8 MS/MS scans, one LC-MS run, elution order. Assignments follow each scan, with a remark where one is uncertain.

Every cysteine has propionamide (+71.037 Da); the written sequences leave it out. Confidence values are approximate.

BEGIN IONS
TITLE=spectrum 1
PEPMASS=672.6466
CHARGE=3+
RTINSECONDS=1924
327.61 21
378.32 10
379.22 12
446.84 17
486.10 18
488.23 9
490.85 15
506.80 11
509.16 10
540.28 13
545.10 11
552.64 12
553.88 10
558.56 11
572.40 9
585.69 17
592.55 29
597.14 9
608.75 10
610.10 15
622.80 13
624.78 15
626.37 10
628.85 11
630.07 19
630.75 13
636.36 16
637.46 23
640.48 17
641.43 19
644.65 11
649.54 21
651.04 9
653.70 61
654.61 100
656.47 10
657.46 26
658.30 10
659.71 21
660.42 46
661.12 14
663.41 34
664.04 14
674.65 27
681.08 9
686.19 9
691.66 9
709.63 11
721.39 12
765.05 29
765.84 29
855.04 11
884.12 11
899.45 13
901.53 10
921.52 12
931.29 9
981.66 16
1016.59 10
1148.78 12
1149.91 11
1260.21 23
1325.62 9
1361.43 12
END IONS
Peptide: AESQEKDLDDETPAPVDR selected as M+1 - 85%
Calculated monoisotopic mass: 2013.9127 Da; Intensity explained: 20%; Cleavages seen: 4 of 17; Organism: Desulfovibrio falkowii; Measured neutral mass: 2014.918 Da (M+1 peak)
Annotated peaks:
654.61,y6
1260.21,b11
327.61,y6(2+)
486.10,y4
630.75,b11(2+)
1361.43,b12
545.10,b5
378.32,y7(2+)
681.08,b12(2+)

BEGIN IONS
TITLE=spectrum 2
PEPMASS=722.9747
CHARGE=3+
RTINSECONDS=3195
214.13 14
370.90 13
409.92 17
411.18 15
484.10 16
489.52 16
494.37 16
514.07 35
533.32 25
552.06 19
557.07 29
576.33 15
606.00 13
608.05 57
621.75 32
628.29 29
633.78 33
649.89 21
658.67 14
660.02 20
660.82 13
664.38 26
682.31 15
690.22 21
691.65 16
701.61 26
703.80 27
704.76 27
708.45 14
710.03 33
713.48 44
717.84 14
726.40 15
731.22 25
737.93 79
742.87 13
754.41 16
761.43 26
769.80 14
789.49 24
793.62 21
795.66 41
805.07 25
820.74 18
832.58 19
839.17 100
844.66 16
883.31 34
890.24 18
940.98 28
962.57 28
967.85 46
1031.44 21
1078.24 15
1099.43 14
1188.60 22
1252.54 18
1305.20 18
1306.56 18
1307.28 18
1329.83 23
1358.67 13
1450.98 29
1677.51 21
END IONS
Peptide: AVAEGEAPSEMDSAEMAQEGR selected as M+2 - 70%
Measured neutral mass: 2165.902 Da (M+2 peak)
Annotated peaks:
839.17,b17(2+)
737.93,b15(2+)
967.85,b19(2+)
795.66,y15-H2O(2+)
628.29,b7
557.07,b6
962.57,y18(2+)
664.38,b14-H2O(2+)
805.07,y15(2+)
769.80,y14(2+)
214.13,a3 or y2-H2O
370.90,b4

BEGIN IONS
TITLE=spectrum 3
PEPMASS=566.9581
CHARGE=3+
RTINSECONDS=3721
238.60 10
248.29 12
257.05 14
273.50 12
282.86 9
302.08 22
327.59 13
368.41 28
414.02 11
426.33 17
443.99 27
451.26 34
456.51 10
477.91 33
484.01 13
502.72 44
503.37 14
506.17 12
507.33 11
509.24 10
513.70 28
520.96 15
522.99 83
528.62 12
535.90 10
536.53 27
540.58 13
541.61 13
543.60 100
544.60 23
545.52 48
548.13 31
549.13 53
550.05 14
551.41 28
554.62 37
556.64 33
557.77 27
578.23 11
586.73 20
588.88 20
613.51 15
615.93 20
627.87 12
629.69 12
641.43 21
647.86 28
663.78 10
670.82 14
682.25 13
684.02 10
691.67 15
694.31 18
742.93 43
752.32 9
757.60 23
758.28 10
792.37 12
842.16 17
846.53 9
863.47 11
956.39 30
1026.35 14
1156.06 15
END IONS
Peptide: ALMGATNPAQAEPGTLR selected as M+1 - 98%
Calculated monoisotopic mass: 1696.8567 Da; Intensity explained: 19%; Cleavages seen: 6 of 16; Organism: Desulfovibrio falkowii; Measured neutral mass: 1697.852 Da (M+1 peak)
Annotated peaks:
543.60,y5
545.52,b6
513.70,b11(2+)
544.60,y5+i
757.60,y15(2+)
1026.35,b11
627.87,y12(2+)
578.23,b12(2+)
663.78,y13(2+)

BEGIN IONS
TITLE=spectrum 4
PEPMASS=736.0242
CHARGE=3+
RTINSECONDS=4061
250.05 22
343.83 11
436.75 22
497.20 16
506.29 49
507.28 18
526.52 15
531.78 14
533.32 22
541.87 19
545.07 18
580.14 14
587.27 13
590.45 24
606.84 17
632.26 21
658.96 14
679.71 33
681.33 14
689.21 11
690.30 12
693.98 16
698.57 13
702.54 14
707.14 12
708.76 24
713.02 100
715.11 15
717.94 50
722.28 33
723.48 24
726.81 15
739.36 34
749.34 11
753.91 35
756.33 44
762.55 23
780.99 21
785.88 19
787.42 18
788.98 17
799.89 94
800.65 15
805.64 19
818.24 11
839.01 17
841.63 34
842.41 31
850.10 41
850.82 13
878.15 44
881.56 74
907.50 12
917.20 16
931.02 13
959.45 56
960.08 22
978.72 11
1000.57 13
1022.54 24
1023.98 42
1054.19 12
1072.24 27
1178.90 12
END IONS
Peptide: ASEGVYSSYPKDTSNLPAYR selected as M+1 - 90%
Calculated monoisotopic mass: 2204.0386 Da; Intensity explained: 35%; Cleavages seen: 8 of 19; Organism: Desulfovibrio falkowii; Measured neutral mass: 2205.051 Da (M+1 peak)
Annotated peaks:
713.02,y12(2+)
799.89,y14(2+)
881.56,y15(2+)
959.45,y17(2+)
506.29,y4
756.33,y13(2+)
1023.98,y18(2+)
850.10,b16(2+)
841.63,b16-H2O(2+)
507.28,y4+i
931.02,y16(2+)

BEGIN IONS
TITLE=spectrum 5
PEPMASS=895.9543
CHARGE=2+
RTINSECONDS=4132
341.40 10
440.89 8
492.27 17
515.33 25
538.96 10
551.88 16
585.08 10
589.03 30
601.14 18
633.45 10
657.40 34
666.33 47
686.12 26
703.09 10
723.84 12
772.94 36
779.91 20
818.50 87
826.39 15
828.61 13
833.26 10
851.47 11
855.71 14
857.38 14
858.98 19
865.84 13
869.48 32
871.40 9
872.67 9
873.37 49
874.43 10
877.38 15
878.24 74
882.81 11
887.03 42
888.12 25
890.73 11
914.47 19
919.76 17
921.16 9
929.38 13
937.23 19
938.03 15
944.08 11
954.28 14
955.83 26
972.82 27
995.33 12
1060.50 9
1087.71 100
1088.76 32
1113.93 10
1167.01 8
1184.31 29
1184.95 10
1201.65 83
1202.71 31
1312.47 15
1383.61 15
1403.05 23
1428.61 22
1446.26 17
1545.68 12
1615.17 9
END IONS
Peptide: MNVDENPATPTKFGIR selected as M+1 - 99%
Calculated monoisotopic mass: 1788.8829 Da; Intensity explained: 39%; Cleavages seen: 7 of 15; Organism: Desulfovibrio falkowii; Measured neutral mass: 1789.894 Da (M+1 peak)
Annotated peaks:
1087.71,y10
818.50,y7
1201.65,y11
666.33,y12(2+)
772.94,y14(2+)
1088.76,y10+i
1202.71,y11+i
589.03,b5
686.12,b6-NH3
1428.61,b13-NH3 or y13-NH3
919.76,y8
492.27,y4
954.28,b9-H2O
703.09,b6
871.40,b8

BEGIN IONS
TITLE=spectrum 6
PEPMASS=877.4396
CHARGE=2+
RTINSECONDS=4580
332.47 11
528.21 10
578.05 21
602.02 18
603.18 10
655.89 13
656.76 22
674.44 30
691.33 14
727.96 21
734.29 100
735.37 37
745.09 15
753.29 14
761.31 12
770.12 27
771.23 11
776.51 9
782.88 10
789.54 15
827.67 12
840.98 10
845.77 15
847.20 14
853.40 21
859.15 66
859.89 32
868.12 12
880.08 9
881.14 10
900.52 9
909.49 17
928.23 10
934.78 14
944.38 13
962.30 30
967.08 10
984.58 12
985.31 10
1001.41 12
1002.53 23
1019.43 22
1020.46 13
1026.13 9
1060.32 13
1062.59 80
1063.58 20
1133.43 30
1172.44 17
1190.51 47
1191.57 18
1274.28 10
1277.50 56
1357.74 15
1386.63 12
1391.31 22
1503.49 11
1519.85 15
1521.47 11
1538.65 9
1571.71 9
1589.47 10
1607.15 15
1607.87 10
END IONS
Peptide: LTFNSGATNLGNTDLSK selected as M+1 - 98%
Calculated monoisotopic mass: 1751.8690 Da; Intensity explained: 40%; Cleavages seen: 6 of 16; Organism: Desulfovibrio falkowii; Measured neutral mass: 1752.865 Da (M+1 peak)
Annotated peaks:
734.29,y7
1062.59,y10
1277.50,y13
1190.51,y12
735.37,y7+i
1133.43,y11
1019.43,b10
1063.58,y10+i
1191.57,y12+i
1172.44,b12-H2O
691.33,b7
1020.46,b10+i
944.38,y9-NH3
1001.41,b10-H2O
868.12,p-H2O(2+)
1538.65,y15

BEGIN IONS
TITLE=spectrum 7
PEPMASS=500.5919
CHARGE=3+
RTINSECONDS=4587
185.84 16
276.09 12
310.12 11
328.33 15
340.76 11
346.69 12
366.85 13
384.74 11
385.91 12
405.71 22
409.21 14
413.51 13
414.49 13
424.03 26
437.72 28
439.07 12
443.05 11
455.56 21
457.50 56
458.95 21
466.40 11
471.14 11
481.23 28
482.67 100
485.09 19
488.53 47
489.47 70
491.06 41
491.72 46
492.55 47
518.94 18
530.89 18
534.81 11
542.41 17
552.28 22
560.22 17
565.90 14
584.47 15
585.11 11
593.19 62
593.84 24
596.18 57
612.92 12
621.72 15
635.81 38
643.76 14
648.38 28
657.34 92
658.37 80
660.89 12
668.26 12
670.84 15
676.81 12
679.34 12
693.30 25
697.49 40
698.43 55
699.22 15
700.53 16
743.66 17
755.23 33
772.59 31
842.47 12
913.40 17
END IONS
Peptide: NAETVAAYLANHPK selected as M+1 - 50%; N[Deamidated]AETVAAYLANHPK - 50%
Organism: Desulfovibrio falkowii; Measured neutral mass: 1498.754 Da (M+1 peak)
Annotated peaks (top candidate):
657.34,b7 or y12(2+)
593.19,y11(2+)
457.50,y8(2+)
492.55,y9(2+)
542.41,y10(2+)
913.40,y8
676.81,b13(2+)
842.47,y7
679.34,y6

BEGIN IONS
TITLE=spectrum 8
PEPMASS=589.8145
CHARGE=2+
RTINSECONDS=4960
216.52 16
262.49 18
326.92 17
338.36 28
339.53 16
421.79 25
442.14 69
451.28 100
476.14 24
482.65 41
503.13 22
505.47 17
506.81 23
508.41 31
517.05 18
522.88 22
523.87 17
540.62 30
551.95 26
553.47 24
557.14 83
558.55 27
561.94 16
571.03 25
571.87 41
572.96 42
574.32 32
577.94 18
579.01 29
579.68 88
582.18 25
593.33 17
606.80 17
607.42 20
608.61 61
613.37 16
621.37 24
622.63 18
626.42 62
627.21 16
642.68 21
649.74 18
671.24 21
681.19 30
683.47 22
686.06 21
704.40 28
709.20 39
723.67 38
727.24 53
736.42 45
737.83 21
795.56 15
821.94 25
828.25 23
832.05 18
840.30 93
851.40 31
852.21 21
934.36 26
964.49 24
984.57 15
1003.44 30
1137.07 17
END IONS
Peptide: GGVLDDGIIYR selected as M+1 - 99%
Calculated monoisotopic mass: 1176.6139 Da; Intensity explained: 36%; Cleavages seen: 7 of 10; Organism: Desulfovibrio falkowii; Measured neutral mass: 1177.614 Da (M+1 peak)
Annotated peaks:
451.28,y3
840.30,b9
557.14,b6
442.14,b5
727.24,b8
736.42,y6
482.65,y8(2+)
709.20,b8-H2O
851.40,y7
1003.44,b10
338.36,y2
964.49,y8
621.37,y5
852.21,y7+i
326.92,b4

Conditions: Sampled organism(s): Desulfovibrio falkowii. Sample conditions: strain: G11 (DSM 7057); material: cells; medium: heterotrophic (acetate/H2/CO2/sulphate); time: late exponential phase. Proteolysis: trypsin. Fragmentation: CID; instrument: LTQ Orbitrap. Fragment m/z values are accurate only to about 0.5.